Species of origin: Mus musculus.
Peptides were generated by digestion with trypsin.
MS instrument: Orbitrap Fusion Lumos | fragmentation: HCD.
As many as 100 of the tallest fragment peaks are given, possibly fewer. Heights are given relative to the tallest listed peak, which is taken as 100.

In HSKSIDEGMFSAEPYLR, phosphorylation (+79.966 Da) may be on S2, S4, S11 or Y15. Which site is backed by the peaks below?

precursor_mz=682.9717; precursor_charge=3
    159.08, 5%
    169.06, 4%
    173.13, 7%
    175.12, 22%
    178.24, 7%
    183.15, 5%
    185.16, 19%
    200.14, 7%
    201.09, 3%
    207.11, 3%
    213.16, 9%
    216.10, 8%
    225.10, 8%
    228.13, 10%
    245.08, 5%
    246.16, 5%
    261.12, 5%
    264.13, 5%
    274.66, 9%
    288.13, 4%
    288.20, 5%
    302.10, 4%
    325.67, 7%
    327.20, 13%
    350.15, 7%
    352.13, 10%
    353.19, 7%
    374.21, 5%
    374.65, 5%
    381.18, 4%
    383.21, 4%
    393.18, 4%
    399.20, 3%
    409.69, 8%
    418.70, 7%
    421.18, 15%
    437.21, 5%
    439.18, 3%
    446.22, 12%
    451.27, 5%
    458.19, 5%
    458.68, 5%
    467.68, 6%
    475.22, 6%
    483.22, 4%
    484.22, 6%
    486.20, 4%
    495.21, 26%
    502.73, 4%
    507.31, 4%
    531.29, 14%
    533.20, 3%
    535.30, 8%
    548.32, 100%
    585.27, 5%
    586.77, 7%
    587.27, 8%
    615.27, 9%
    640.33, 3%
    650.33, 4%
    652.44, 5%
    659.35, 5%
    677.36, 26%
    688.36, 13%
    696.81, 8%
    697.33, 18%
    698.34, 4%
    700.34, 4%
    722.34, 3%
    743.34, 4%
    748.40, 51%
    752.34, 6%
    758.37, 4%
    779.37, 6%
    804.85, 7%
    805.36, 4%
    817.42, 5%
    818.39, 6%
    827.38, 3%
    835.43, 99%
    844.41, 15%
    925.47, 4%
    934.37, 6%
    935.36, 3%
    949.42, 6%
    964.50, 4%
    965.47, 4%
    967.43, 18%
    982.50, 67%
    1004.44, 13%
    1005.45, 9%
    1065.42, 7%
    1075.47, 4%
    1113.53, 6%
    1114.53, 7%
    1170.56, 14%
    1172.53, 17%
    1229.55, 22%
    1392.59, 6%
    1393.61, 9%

Compatible with b2 at 225.10 and b3 at 353.19: S4. Not compatible: S2. Fits S4, not S11: y7 at 835.43, y8 at 982.50 and y10 at 1170.56. Checked against y4 at 548.32, y7 at 835.43 and y8 at 982.50: S4 fits, no fit for Y15. Site: S4. Peptide: HSKS(+79.97)IDEGMFSAEPYLR.

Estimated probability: 98%
Fragment ions:
548.32  y4
835.43  y7
982.50  y8
748.40  y6
677.36  y5
175.12  y1
967.43  b9-H3PO4
531.29  y4-NH3
1170.56  y10
615.27  b5-H2O
274.66  y4++
225.10  b2
535.30  b5-H3PO4
418.70  b8-H3PO4++
1114.53  y9 iso1
1065.42  b9
325.67  b6-H3PO4++
353.19  b3
484.22  b9-H3PO4++
1113.53  y9
467.68  b8++
934.37  b8
779.37  b7-H3PO4
458.68  b8-H2O++
374.21  PYL internal
245.08  DE internal
659.35  y5-H2O
451.27  y3
261.12  PY internal
288.20  y2
817.42  y7-H2O
374.65  b6++
159.08  SA internal
650.33  b6-H3PO4
965.47  y8-NH3
302.10  DEG internal
964.50  y8-H2O
201.09  AE internal
533.20  b9++
439.18  b7++